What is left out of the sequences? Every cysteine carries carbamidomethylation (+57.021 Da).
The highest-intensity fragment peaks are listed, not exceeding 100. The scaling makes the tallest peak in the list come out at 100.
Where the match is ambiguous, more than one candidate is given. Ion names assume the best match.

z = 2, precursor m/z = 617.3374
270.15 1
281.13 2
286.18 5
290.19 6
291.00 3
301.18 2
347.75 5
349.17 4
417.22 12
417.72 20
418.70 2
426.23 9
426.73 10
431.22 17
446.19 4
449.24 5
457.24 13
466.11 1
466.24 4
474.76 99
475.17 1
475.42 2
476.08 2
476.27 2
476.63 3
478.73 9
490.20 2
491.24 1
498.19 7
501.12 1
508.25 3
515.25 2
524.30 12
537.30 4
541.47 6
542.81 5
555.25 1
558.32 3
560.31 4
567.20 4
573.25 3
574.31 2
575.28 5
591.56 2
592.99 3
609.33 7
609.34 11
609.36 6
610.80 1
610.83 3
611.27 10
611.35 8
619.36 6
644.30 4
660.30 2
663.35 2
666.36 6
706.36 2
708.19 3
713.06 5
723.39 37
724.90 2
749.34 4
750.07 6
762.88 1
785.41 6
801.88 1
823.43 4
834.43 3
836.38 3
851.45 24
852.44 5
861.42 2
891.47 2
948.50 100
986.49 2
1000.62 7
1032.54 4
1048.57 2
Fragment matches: b3 = 286.18 | y8-H2O 2+ = 417.22 | y8-NH3 2+ = 417.72 | y8 2+ = 426.23 | y8 2+ 13C = 426.73 | y9-NH3 2+ = 466.24 | y9 2+ = 474.76 | y10 2+ = 524.30 | y5 = 609.34 | y6 = 666.36 | y7-NH3 = 706.36 | y7 = 723.39 | y8-NH3 = 834.43 | y8 = 851.45 | y9 = 948.50
Peptide call: SVVPQGGPHSLR, 99%
Modified residues: none
Chemical formula: C53H88N18O16
Mass error: -1.9 ppm
Intensity explained: 58%
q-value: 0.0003
Measured neutral mass: 1232.660 Da
Stretches of unproven order: S1-V2, P8-R12

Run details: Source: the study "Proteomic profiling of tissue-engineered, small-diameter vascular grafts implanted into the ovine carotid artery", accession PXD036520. The sample was prepared from Ovis aries. Digestion was done with trypsin. The mass spectrometer was timsTOF Pro.